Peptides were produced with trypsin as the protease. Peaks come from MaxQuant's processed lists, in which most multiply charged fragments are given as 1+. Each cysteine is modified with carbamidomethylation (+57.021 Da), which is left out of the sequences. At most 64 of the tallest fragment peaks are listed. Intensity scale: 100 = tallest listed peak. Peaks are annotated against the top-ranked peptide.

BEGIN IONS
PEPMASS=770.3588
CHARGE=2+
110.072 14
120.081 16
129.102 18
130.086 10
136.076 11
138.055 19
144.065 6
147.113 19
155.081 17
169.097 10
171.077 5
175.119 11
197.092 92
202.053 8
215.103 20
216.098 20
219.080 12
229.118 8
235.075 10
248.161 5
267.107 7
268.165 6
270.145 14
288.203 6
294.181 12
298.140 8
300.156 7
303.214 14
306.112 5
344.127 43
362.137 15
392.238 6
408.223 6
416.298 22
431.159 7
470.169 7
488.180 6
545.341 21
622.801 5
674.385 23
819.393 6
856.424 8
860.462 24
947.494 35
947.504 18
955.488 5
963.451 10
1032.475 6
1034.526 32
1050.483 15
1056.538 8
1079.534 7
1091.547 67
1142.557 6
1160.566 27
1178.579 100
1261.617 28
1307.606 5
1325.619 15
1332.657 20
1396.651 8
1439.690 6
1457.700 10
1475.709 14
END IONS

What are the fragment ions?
{"129.102": "y(1)-H2O+", "130.086": "y(1)-NH3+", "144.065": "b(1)+", "147.113": "y(1)+", "197.092": "b(2)-H2O+", "215.103": "b(2)+", "219.080": "int AM[+15.9949]", "235.075": "int M[+15.9949]S", "298.140": "b(3)-CH4SO+", "303.214": "y(2)+", "306.112": "int AM[+15.9949]S", "344.127": "b(3)-H2O+", "362.137": "b(3)+", "416.298": "y(3)+", "431.159": "b(4)-H2O+", "488.180": "b(5)-H2O+", "545.341": "y(4)+", "674.385": "y(5)+", "860.462": "y(6)+", "947.494": "y(7)+", "1034.526": "y(8)+", "1091.547": "y(9)+", "1160.566": "y(10)-H2O+", "1178.579": "y(10)+", "1261.617": "y(11)-CH4SO+", "1307.606": "y(11)-H2O+", "1325.619": "y(11)+", "1332.657": "y(12)-CH4SO+", "1396.651": "y(12)+"}

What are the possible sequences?
[+42.0106]-TAM[+15.9949]SGSSWEELRK (confidence 99%)

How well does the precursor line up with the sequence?
The m/z should be 770.3590 in theory, so the error is -0.3 ppm.